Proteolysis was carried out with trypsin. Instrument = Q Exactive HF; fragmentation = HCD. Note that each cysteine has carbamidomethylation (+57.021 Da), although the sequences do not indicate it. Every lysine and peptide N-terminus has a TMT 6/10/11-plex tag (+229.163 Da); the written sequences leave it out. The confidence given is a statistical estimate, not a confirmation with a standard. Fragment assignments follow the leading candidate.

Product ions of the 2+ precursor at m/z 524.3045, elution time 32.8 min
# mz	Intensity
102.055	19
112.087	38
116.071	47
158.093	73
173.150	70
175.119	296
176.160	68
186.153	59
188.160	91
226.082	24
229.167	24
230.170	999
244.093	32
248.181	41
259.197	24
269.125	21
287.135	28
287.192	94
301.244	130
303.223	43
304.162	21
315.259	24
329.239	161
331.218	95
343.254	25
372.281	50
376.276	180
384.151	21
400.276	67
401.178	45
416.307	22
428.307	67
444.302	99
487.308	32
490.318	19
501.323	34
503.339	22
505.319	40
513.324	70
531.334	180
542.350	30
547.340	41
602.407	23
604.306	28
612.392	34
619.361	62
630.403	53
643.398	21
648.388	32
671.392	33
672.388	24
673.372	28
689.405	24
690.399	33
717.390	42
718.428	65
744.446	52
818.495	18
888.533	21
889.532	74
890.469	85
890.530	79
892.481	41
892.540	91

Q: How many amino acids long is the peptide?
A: Residue count: 7.

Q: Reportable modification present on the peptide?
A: No, nothing to report.

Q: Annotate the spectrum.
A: y1 +R 175.119; y2 +E 304.162; y5 +SVN 604.306; y6 +L 717.390; b1 +T 331.218; b2 +L 444.302; b3 +S 531.334; b4 +V 630.403; b5 +N 744.446; y1-NH3 158.093; y2-NH3 287.135; y3-NH3 401.178; b3-H2O 513.324; b4-H2O 612.392; a1 303.223; a2 416.307; a3 503.339; a4 602.407; imm. E 102.055; imm. R-NH3 112.087; whole tag 230.170

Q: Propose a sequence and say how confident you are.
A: TLSVNER [99%]

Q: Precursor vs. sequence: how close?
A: Compared with the calculated m/z (524.3034), the error amounts to +2.0 ppm.